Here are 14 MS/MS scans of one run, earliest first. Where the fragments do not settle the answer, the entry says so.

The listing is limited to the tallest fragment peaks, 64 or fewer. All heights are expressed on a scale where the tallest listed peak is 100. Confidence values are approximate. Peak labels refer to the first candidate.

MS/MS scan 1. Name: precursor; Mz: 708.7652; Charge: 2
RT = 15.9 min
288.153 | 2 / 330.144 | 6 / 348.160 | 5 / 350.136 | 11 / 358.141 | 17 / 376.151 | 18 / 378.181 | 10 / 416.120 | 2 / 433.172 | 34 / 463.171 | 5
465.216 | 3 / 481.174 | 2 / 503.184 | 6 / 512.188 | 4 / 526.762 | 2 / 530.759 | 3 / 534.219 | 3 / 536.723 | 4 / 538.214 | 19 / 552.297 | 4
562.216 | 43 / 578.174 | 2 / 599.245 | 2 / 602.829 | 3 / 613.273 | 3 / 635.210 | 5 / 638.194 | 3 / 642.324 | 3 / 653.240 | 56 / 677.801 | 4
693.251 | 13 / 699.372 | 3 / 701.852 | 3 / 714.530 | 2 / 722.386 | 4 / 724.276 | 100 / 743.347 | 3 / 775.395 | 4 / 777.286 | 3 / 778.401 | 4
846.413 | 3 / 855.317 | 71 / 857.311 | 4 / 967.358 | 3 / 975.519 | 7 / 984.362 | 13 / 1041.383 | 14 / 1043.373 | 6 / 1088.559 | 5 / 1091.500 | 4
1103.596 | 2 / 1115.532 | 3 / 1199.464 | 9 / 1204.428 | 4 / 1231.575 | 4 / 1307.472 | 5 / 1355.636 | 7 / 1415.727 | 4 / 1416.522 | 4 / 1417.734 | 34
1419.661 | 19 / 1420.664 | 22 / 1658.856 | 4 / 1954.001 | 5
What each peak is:
  724.276 y6
  855.317 y7
  653.240 y5
  562.216 b5
  433.172 b4
  538.214 y4
  376.151 b3
  358.141 b3-H2O
  1041.383 y9
  693.251 b6
  984.362 y8
  350.136 int. YGE
  378.181 y3
  348.160 a3
  512.188 y9-H2O(2+)
  1416.522 parent
  534.219 a5
  481.174 int. YGEM
Match: [Glu->pyro-Glu]-ETYGEMADC[Carbamidomethyl]C[Carbamidomethyl]AK
Confidence: 0.75
Observed mass: 1415.516 Da

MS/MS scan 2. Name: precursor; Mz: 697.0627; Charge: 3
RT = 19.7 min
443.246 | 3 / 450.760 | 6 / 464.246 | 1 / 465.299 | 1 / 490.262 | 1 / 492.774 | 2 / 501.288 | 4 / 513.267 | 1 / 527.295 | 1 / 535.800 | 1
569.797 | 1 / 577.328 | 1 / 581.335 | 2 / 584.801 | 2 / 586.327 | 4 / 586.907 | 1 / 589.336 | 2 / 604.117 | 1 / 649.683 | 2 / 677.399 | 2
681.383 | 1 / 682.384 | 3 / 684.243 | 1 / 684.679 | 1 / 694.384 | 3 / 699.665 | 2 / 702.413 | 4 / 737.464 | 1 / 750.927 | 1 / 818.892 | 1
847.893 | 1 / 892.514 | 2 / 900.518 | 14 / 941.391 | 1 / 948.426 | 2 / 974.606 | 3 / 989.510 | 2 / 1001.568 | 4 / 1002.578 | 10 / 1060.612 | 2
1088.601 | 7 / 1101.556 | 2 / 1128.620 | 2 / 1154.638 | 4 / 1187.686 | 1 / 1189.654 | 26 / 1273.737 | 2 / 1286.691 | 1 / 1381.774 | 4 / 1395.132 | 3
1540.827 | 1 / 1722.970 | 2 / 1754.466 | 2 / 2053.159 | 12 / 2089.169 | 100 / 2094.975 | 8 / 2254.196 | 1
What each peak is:
  2089.169 parent
  1189.654 b10
  900.518 y8
  1088.601 b9
  450.760 y8(2+)
  501.288 b8(2+)
  702.413 y6
  1001.568 b8
  586.327 b10-H2O(2+)
  694.384 b12(2+)
  443.246 b7-NH3(2+)
  589.336 y5
  1060.612 a9
  492.774 b8-NH3(2+)
  677.399 b5
  1286.691 b11
  1187.686 y11
  750.927 b13(2+)
  490.262 y4
  513.267 int. PQVST
  535.800 b9-H2O(2+)
Match: [Carbamidomethyl]-YTKKVPQVSTPTLVEVSR
Confidence: 0.45
Competing matches: YTKK[Carbamidomethyl]VPQVSTPTLVEVSR (0.15); YTK[Carbamidomethyl]KVPQVSTPTLVEVSR (0.15)
Observed mass: 2088.166 Da

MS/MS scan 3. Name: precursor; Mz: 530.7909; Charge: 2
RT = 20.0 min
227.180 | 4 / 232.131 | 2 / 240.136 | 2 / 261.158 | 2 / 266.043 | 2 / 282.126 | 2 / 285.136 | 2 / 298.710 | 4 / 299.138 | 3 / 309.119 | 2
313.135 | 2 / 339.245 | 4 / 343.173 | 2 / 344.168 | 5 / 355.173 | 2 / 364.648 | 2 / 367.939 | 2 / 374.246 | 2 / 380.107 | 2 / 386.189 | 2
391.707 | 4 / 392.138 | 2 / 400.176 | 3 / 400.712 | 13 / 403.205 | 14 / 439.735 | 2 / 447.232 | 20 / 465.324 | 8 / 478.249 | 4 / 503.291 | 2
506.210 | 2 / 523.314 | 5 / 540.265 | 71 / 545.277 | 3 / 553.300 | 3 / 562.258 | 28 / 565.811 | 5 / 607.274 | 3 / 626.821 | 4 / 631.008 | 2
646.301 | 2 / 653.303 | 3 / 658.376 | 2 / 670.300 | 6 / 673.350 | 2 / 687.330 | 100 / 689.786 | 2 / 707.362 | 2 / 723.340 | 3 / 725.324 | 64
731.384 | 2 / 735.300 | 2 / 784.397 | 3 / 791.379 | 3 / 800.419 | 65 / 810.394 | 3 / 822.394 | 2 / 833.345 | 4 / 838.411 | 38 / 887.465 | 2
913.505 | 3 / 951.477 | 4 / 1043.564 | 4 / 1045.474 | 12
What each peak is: no ion series assigned
Match: unidentified
Observed mass: 1059.567 Da

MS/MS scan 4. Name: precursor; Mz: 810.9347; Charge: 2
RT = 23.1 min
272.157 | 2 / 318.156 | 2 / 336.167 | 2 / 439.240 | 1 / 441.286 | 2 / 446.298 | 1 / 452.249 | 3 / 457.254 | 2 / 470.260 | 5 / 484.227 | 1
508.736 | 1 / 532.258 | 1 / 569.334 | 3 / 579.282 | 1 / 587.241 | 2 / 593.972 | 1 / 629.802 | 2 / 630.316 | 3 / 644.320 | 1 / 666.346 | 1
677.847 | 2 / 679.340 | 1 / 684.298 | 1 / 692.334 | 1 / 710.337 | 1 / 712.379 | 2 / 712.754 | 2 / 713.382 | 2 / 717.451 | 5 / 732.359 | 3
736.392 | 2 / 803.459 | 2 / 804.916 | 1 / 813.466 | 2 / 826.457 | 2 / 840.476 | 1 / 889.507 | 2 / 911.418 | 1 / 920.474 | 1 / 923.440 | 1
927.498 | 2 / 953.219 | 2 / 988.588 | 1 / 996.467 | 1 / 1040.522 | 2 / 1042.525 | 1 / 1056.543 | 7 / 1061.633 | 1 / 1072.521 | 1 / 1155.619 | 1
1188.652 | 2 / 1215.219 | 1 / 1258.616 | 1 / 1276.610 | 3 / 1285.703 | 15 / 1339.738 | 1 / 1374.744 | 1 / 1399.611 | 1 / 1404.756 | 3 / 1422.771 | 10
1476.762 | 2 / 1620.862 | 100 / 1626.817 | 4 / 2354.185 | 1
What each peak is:
  1620.862 parent
  1285.703 y13
  1422.771 y14
  717.451 y7
  1404.756 y14-H2O
  1276.610 b13
  732.359 b7
  336.167 b3
  1188.652 y12
  318.156 b3-H2O
  629.802 b13-H2O(2+)
  889.507 y9
  446.298 y4
  1258.616 b13-H2O
  579.282 b12-H2O(2+)
  679.340 b14-H2O(2+)
Match: PTHPEAVGDASLTVVK
Confidence: 0.90
Modifications: none
Calculated monoisotopic mass: 1619.8519 Da
Cleavages seen: 7 of 15
Protein: Versican core protein (VCAN, P13611)
Observed mass: 1619.855 Da

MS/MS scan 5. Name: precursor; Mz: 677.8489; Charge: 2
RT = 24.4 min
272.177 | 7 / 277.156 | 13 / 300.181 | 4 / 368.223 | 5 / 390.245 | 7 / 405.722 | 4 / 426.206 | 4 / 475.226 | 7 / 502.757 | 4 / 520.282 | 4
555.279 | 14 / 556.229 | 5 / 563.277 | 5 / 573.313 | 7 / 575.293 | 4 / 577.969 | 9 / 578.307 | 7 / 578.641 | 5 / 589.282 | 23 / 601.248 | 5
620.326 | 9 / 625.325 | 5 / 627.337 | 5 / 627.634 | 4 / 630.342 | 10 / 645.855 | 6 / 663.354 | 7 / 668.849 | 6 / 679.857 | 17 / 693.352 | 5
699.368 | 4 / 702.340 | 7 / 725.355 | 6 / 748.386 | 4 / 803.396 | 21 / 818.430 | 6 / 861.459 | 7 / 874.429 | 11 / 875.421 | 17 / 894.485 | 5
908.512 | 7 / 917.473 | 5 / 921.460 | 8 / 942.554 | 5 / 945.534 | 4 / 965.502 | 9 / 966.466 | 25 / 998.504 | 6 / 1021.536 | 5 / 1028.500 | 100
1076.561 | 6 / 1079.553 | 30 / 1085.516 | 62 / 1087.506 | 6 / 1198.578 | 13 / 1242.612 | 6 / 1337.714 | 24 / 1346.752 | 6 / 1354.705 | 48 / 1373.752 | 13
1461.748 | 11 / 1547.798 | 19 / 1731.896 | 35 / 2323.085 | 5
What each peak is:
  1028.500 y10
  1085.516 y11
  874.429 y8
  630.342 y6
  272.177 y2
  573.313 y5
  668.849 parent-H2O(2+)
  645.855 parent-CH4SO(2+)
  725.355 b8
Match: VGLGPGPM[Oxidation]GLMGPR
Confidence: 0.40
Competing matches: VGLGPGP[Oxidation]MGLMGPR (0.15); VGLGP[Oxidation]GPMGLMGPR (0.10)
Observed mass: 1353.683 Da

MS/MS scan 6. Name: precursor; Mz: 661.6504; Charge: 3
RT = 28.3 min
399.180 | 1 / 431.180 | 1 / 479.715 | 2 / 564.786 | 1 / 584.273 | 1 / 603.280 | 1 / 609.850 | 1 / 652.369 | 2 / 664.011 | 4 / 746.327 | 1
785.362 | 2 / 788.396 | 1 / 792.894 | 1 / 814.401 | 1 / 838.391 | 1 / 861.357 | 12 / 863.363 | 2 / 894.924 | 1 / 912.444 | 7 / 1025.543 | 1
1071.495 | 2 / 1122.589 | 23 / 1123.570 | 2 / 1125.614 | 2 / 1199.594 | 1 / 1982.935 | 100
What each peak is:
  1982.935 parent
  1122.589 y9
  861.357 b7
  912.444 y7
  1071.495 b9
  479.715 b8(2+)
  746.327 b6
  399.180 b3
  431.180 b7(2+)
  1199.594 b10
  1025.543 y8
  792.894 y13(2+)
Match: C[Pyro-carbamidomethyl]RVPSYDPLKMDEVYK
Confidence: 0.40
Observed mass: 1981.929 Da

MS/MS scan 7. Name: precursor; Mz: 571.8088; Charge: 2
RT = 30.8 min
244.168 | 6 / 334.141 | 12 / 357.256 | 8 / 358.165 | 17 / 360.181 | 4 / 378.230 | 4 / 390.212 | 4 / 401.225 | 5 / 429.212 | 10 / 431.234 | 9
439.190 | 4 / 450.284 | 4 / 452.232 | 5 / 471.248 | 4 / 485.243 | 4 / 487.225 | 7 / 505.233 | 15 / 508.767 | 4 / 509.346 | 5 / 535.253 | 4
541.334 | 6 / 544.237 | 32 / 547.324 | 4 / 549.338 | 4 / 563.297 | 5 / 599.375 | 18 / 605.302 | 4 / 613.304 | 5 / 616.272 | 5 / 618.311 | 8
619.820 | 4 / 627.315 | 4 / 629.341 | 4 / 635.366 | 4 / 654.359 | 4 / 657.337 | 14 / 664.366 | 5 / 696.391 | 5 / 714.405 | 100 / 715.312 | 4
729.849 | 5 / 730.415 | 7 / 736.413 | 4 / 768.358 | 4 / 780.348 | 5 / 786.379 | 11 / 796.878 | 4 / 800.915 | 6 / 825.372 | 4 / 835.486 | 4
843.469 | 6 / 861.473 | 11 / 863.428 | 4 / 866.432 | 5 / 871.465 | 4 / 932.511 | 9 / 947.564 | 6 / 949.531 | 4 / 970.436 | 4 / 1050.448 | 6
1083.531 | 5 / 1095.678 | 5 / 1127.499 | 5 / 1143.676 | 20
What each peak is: no ion series assigned
Match: no peptide assigned
Observed mass: 1141.603 Da

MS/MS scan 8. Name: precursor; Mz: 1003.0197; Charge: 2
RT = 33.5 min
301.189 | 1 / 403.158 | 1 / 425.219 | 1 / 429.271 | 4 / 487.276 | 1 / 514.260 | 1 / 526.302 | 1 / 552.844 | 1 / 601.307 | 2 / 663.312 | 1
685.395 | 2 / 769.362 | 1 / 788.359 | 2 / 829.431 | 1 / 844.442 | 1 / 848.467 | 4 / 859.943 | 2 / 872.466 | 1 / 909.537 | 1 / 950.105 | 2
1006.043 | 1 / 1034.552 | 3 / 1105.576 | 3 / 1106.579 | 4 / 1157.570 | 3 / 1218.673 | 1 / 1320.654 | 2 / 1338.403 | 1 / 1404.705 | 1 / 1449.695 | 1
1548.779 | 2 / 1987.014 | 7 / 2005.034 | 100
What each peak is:
  429.271 y4
  1548.779 y13
  1320.654 b12
  685.395 y6
  859.943 y15(2+)
  301.189 y3
Match: ASQGIS[Dehydrated]NYLAWFQQKPGK
Confidence: 0.35
Observed mass: 2004.025 Da

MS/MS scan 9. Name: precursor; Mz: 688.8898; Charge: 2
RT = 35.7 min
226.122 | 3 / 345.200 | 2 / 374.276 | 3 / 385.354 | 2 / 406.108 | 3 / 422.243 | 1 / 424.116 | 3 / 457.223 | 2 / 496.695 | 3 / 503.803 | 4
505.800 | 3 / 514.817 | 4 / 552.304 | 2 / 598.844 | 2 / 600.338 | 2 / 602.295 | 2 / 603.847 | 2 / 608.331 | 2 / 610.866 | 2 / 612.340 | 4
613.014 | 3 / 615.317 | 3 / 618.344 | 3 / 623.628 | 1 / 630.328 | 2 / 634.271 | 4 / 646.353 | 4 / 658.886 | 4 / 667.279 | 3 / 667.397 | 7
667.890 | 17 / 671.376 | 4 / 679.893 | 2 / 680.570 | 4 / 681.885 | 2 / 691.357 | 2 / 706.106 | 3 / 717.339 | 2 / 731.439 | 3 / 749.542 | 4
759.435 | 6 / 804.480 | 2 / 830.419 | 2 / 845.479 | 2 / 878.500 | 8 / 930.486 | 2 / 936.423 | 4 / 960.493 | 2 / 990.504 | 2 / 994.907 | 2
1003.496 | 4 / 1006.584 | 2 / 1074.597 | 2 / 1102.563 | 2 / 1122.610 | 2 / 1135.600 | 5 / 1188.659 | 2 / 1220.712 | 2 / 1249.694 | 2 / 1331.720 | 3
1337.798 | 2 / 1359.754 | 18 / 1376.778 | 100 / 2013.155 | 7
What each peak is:
  1376.778 parent
  878.500 y7
  759.435 b6
  646.353 b5
  503.803 y8(2+)
  1003.496 b8
  731.439 y6
  374.276 y3
  618.344 y5
  1102.563 b9
  679.893 parent-H2O(2+)
  552.304 y9-H2O(2+)
  1006.584 y8
  600.338 y5-H2O
  1220.712 y10
Match: [Carbamyl]-LVDKFLEDVKK
Confidence: 0.40
Observed mass: 1375.765 Da

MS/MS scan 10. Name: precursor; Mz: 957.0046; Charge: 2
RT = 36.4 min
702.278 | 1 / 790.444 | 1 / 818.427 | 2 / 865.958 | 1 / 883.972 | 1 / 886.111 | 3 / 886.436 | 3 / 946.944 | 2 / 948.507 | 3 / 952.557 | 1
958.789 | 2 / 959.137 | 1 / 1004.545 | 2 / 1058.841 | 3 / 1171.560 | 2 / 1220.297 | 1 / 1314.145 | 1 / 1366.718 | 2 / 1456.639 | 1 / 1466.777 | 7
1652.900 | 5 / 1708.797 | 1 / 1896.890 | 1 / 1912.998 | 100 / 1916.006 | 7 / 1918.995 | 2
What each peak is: no ion series assigned
Match: no reliable match
Observed mass: 1911.995 Da

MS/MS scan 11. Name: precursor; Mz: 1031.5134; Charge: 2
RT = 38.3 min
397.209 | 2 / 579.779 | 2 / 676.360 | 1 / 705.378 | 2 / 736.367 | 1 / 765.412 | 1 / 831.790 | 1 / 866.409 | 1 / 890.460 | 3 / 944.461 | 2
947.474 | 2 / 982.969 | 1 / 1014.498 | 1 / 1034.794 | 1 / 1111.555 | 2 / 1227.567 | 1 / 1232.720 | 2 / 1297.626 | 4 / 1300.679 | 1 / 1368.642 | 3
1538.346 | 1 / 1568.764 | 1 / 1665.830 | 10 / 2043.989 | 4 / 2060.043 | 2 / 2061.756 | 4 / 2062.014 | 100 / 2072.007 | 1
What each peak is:
  2062.014 parent
  1665.830 y15
  1297.626 y11
  1368.642 y12
  397.209 b4
  1111.555 y9
  947.474 y17(2+)
  982.969 y18(2+)
  736.367 y6
  765.412 b8
  676.360 b7-H2O
  1568.764 y14
Match: PADLPSLAADFVESKDVC[Carbamidomethyl]K
Confidence: 0.90
Modifications: carbamidomethylation on C18
Calculated monoisotopic mass: 2061.0089 Da
Cleavages seen: 8 of 18
Protein: Albumin (ALB, P02768)
Observed mass: 2061.012 Da

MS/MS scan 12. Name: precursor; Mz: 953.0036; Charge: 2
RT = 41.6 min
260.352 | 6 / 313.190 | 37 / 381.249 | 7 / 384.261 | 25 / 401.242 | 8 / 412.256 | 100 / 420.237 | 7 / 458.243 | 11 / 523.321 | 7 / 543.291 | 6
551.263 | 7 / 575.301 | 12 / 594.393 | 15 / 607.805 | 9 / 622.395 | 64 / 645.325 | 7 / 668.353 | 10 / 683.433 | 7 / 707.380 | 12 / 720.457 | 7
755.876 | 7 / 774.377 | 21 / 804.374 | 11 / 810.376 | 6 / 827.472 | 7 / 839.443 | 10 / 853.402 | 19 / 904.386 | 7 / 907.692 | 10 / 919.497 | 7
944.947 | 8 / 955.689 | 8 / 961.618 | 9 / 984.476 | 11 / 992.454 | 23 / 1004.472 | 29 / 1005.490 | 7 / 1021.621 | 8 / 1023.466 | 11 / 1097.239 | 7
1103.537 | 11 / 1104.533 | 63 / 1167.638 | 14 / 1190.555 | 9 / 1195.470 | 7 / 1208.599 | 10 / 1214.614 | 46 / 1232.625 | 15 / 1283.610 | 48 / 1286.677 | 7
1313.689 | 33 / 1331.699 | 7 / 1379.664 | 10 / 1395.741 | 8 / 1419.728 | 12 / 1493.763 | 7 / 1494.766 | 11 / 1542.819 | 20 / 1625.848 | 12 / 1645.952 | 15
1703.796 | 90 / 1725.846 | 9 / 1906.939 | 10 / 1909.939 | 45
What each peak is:
  412.256 b4
  622.395 b6
  1283.610 y12
  313.190 b3
  384.261 a4
  1542.819 b14
  594.393 a6
  1167.638 b11
  1625.848 b15-H2O
  984.476 y9-H2O
  1494.766 y14 13C
  1395.741 b13
  645.325 int. PPSTYV
  1493.763 y14
Match: AQLVPLPPSTYVEFTVSG
Confidence: 0.85
Modifications: none
Calculated monoisotopic mass: 1903.9931 Da
Cleavages seen: 6 of 17
Protein: Alpha-2-HS-glycoprotein (AHSG, P02765)
Observed mass: 1903.993 Da

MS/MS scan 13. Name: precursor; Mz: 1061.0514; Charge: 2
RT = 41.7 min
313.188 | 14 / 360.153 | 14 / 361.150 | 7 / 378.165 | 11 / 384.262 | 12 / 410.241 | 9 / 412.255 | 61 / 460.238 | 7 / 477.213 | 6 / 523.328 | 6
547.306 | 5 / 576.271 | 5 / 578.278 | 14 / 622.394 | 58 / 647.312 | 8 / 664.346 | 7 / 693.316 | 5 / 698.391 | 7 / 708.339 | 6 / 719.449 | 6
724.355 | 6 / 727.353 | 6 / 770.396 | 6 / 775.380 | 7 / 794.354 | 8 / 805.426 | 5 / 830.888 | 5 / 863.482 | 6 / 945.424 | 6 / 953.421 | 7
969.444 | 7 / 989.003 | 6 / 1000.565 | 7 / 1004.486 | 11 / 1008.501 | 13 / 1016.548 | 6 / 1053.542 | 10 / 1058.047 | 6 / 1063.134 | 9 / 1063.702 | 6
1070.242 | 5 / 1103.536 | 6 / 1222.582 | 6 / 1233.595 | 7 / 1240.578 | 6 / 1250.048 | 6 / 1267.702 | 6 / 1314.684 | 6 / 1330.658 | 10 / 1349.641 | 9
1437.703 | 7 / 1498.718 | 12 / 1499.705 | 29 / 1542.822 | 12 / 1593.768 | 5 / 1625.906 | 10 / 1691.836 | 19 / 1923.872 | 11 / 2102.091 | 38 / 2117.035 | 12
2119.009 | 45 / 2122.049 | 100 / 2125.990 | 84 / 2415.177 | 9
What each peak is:
  412.255 b4
  622.394 b6
  1499.705 y14
  1691.836 y16-H2O
  313.188 b3
  1542.822 b14
  384.262 a4
  378.165 int. EFT
  719.449 b7
Match: AQLVPLPPSTYVEFTVSGTD
Confidence: 0.60
Observed mass: 2120.088 Da

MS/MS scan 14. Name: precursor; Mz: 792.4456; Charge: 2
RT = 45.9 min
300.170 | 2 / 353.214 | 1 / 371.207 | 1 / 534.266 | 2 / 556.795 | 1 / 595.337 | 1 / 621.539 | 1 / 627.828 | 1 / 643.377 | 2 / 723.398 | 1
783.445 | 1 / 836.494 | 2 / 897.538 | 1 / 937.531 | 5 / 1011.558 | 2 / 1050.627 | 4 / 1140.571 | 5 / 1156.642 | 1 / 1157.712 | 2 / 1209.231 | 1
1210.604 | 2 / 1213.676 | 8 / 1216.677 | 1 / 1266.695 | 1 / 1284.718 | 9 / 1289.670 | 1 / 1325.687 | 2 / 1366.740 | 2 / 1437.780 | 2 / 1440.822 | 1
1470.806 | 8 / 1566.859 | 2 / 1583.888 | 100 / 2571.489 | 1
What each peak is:
  1583.888 parent
  1284.718 y11
  1470.806 y12
  1213.676 y10
  1140.571 b9
  937.531 y8
  1050.627 y9
  1437.780 b12
  836.494 y7
  300.170 b2
  534.266 b4
  1366.740 b11
  595.337 y5
  371.207 b3
  1266.695 y11-H2O
  723.398 y6
  783.445 parent-H2O(2+)
Match: LWAYLTIQELLAK with a sodium ion in place of a proton (+21.982 Da); the site is not settled
Confidence: 0.90
Protein: Inter-alpha-trypsin inhibitor heavy chain H1 (ITIH1, P19827)
Observed mass: 1582.877 Da

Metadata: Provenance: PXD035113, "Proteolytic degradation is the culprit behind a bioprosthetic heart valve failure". Taxon: Homo sapiens. Digested with trypsin. MS used: maXis.